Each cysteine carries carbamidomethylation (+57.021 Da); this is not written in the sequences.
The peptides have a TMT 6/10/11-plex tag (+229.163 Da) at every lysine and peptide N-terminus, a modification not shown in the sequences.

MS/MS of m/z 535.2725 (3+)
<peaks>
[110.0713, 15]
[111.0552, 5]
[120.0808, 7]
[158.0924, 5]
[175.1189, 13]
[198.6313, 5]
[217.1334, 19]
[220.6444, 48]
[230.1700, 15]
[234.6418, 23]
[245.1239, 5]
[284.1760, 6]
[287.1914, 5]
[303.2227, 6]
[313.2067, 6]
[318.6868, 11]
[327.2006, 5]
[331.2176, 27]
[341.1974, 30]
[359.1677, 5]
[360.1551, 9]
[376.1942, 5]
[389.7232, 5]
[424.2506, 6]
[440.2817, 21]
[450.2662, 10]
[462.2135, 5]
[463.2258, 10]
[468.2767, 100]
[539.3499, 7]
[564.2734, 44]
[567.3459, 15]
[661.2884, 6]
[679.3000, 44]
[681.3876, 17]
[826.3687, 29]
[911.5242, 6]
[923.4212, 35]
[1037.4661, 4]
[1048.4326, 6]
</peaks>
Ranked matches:
1. THVNPFDTSNSR: 99%
Elemental formula: C65[13C]4H107N20[15N]O23
Intensity explained: 81%
Bonds covered: 10 of 11
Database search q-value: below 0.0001
Measured neutral mass: 1602.796 Da
Explained peaks:
<peaks>
[110.0713, 15] = H immonium
[111.0552, 5] = ?
[120.0808, 7] = F immonium
[158.0924, 5] = y(1)-NH3
[175.1189, 13] = y(1)
[198.6313, 5] = ?
[217.1334, 19] = ?
[220.6444, 48] = ?
[230.1700, 15] = cleaved tag
[234.6418, 23] = b(2)++
[245.1239, 5] = y(2)-NH3
[284.1760, 6] = b(3)++
[287.1914, 5] = ?
[303.2227, 6] = a(1)
[313.2067, 6] = ?
[318.6868, 11] = ?
[327.2006, 5] = ?
[331.2176, 27] = b(1)
[341.1974, 30] = b(4)++
[359.1677, 5] = y(3)-NH3
[360.1551, 9] = internal-PFD
[376.1942, 5] = y(3)
[389.7232, 5] = b(5)++
[424.2506, 6] = ?
[440.2817, 21] = a(2)
[450.2662, 10] = b(2)-H2O
[462.2135, 5] = y(8)++
[463.2258, 10] = y(4)
[468.2767, 100] = b(2)
[539.3499, 7] = a(3)
[564.2734, 44] = y(5)
[567.3459, 15] = b(3)
[661.2884, 6] = y(6)-H2O
[679.3000, 44] = y(6)
[681.3876, 17] = b(4)
[826.3687, 29] = y(7)
[911.5242, 6] = ?
[923.4212, 35] = y(8)
[1037.4661, 4] = y(9)
[1048.4326, 6] = ?
</peaks>

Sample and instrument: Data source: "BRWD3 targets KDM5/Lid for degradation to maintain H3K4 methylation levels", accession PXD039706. The origin of the sample is Drosophila melanogaster. Experimental condition: material: embryos; time: 18-24 h after egg laying; extract: anti-HA immunoprecipitation; mixed conditions: BRWD3-HA IP and Oregon-R control IP, 3 replicates each. The sample was digested using trypsin. Fragment spectra were generated by HCD and measured on Orbitrap Fusion.